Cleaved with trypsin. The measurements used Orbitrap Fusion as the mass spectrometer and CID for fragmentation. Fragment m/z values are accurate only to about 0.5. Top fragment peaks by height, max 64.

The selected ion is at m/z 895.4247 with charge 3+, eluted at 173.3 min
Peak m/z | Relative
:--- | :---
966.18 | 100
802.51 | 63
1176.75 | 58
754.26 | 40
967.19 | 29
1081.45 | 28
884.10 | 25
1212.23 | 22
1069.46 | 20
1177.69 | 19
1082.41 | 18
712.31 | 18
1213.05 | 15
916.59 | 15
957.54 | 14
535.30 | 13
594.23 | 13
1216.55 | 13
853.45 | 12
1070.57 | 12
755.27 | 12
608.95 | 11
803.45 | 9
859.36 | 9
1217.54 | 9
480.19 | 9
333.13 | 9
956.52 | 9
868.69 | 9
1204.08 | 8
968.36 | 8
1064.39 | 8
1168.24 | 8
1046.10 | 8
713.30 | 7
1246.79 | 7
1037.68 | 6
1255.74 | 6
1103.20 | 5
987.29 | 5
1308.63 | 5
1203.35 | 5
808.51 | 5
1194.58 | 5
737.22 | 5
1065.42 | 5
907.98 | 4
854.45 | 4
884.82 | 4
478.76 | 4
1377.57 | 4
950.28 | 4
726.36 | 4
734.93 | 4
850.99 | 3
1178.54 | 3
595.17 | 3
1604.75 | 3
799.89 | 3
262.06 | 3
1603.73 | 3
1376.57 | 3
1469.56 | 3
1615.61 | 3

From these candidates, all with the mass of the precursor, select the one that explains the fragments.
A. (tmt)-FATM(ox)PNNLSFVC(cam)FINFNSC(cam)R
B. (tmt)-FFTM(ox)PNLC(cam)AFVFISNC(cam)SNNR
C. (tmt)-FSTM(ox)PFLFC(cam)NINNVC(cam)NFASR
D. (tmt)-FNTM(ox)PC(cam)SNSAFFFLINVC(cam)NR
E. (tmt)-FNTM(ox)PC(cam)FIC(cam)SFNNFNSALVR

Answer: C

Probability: 0.99
Matched peaks: 262.06 (y2) | 333.13 (y3) | 480.19 (y4) | 535.30 (b7++) | 594.23 (y5) | 595.17 (y5 13C) | 608.95 (b8++) | 712.31 (b4) | 713.30 (b4 13C) | 734.93 (y12++) | 754.26 (y6) | 755.27 (y6 13C) | 802.51 (b11++) | 808.51 (y13++) | 853.45 (y7) | 854.45 (y7 13C) | 859.36 (b12++) | 916.59 (b13++) | 950.28 (y8-NH3) | 956.52 (b6) | 966.18 (b14++) | 1046.10 (b15++) | 1064.39 (y9-NH3) | 1065.42 (y9-NH3 13C) | 1069.46 (b7) | 1070.57 (b7 13C) | 1081.45 (y9) | 1082.41 (y9 13C) | 1103.20 (b16++) | 1176.75 (b17++) | 1194.58 (y10) | 1212.23 (b18++) | 1216.55 (b8) | 1217.54 (b8 13C) | 1255.74 (b19++) | 1308.63 (y11) | 1376.57 (b9) | 1603.73 (b11) | 1604.75 (b11 13C) | 1615.61 (y13)